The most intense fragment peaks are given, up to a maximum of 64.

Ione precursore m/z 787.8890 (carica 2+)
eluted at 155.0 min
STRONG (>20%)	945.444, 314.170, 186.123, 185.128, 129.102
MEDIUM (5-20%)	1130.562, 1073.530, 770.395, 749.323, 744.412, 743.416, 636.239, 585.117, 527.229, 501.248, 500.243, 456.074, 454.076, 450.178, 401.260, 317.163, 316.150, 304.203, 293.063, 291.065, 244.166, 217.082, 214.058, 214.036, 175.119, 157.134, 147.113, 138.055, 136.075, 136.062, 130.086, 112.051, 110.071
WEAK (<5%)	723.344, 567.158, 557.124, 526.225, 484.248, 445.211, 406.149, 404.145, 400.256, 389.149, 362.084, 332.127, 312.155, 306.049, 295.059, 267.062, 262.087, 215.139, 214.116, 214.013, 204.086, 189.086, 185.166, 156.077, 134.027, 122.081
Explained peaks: {"y1": 175.119, "y3": 450.178, "y5": 636.239, "y6": 749.323, "y8": 945.444, "y9": 1073.530, "y10": 1130.562, "b2": 185.128, "b3": 314.170, "b4": 445.211, "a2": 157.134, "internal MGK": 317.163, "internal AEM": 332.127, "internal AEMG": 389.149}
Hits:
1. IAEMGKPVLGENC[+58.0055]R 99%
Modifications: carboxymethylation on C13; Monoisotopic mass: 1573.7592 Da; Explained intensity: 39%; Cleavages seen: 9 of 13; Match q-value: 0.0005; Species: Callithrix jacchus; Measured neutral mass: 1573.763 Da

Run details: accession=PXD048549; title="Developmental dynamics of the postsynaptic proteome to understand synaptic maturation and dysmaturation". The study covers Callithrix jacchus and Mus musculus. Postsynaptic density purified by differential and sucrose gradient centrifugation; reduction, carboxymethylation, desalting, trypsin digestion; nano-LC C18 250 min gradient on Q Exactive HF-X, positive mode, top-10 data-dependent acquisition, label-free quantification. The sample: health: normal; time: adult; extract: postsynaptic density fraction. Proteolysis: trypsin. Acquisition details: instrument Q Exactive HF-X, fragmentation HCD.